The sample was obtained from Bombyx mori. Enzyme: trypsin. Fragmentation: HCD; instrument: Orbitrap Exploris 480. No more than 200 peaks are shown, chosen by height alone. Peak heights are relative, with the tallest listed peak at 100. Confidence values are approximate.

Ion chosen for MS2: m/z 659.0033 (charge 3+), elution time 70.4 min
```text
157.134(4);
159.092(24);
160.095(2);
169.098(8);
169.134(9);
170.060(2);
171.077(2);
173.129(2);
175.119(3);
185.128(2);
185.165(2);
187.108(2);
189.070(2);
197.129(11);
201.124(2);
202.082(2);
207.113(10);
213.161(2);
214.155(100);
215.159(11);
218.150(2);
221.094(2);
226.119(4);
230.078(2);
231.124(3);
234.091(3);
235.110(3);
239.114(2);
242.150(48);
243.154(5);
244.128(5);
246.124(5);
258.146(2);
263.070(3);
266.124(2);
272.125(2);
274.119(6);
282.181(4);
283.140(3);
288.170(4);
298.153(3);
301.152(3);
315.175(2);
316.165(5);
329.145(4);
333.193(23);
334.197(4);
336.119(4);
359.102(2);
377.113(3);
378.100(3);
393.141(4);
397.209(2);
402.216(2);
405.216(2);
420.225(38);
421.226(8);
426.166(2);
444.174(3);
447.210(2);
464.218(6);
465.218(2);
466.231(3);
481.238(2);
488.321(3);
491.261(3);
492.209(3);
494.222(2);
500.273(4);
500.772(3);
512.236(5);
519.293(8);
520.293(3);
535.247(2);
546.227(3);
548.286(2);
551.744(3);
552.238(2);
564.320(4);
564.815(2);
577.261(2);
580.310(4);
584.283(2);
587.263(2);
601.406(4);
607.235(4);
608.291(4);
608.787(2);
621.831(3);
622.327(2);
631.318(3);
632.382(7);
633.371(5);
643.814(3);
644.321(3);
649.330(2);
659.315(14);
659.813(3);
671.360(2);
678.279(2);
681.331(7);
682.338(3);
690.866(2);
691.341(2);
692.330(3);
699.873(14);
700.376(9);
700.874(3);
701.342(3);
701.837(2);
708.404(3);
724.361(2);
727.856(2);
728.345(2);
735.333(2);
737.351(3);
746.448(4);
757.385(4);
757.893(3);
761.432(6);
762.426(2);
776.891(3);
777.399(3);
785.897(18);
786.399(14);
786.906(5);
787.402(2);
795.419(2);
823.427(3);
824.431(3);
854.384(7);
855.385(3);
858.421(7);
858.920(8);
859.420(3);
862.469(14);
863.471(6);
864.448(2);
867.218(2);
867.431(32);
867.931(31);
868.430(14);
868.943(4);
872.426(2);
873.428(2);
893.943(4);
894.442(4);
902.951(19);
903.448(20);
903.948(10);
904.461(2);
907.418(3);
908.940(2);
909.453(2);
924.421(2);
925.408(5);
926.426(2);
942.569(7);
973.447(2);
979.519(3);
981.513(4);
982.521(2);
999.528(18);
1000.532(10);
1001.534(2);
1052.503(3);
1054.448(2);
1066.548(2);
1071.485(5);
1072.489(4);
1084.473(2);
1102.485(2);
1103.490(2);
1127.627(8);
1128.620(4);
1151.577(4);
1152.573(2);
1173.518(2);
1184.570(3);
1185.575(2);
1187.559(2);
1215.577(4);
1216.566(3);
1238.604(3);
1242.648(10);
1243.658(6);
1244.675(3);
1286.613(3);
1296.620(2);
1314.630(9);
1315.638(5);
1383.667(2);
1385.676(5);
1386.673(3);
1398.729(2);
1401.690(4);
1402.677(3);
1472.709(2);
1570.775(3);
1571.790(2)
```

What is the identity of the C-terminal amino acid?
That is lysine (K).

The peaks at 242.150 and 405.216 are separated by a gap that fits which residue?
Taking the difference yields 163.066, in agreement with tyrosine (Y), residue mass 163.063.

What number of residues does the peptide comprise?
Residues: 17.

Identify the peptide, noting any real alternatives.
(cam)-IAYGDGVDKHTELVSWK
Match probability: 85%

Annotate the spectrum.
159.092	Imm-W
160.095	Imm-W M+1
169.098	int VS-18
185.165	int LV-28
187.108	int VS
207.113	int AY-28
213.161	int LV
214.155	a2
215.159	a2 M+1
221.094	int YG
230.078	int GDG
235.110	int AY
239.114	int HT
242.150	b2
243.154	b2 M+1
244.128	int DK
246.124	int SW-28
272.125	int DGV
274.119	int SW
316.165	y2-17
329.145	int GDGV
333.193	y2
334.197	y2 M+1
336.119	int YGD
393.141	int YGDG
402.216	y3-18
405.216	b3
420.225	y3
421.226	y3 M+1
481.238	int HTEL
491.261	y8-18(2+)
500.273	y8(2+)
500.772	y8(2+) M+1
519.293	y4
520.293	y4 M+1
564.320	y9(2+)
577.261	b5
621.831	y10(2+)
622.327	y10(2+) M+1
632.382	y5
671.360	y11(2+)
690.866	y12-18(2+)
699.873	y12(2+)
700.376	y12(2+) M+1
700.874	y12(2+) M+2
757.385	y13(2+)
757.893	y13(2+) M+1
761.432	y6
776.891	y14-18(2+)
777.399	y14-18(2+) M+1
785.897	y14(2+)
786.399	y14(2+) M+1
786.906	y14(2+) M+2
787.402	y14(2+) M+3
858.421	y15-18(2+)
858.920	y15-17(2+)
859.420	y15-17(2+) M+1
862.469	y7
863.471	y7 M+1
867.431	y15(2+)
867.931	y15(2+) M+1
868.430	y15(2+) M+2
893.943	y16-18(2+)
894.442	y16-18(2+) M+1
902.951	y16(2+)
903.448	y16(2+) M+1
903.948	y16(2+) M+2
981.513	y8-18
982.521	y8-18 M+1
999.528	y8
1000.532	y8 M+1
1001.534	y8 M+2
1127.627	y9
1242.648	y10
1243.658	y10 M+1
1398.729	y12
1570.775	y14
1571.790	y14 M+1

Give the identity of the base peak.
The peak at m/z 214.155 is the ion a2, which here means the first 2 residues (IA), charge 1+, minus CO.

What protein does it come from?
Low molecular mass lipoprotein PBMHPC-23 (P09338), residues 137 to 153; number of other genes with the same peptide: 2.

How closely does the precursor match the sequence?
Taking 659.0022 as the calculated m/z, the error equals +1.7 ppm.

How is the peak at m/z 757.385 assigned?
The signal at m/z 757.385 is annotated y13(2+): the last 13 residues (DGVDKHTELVSWK), charge 2+.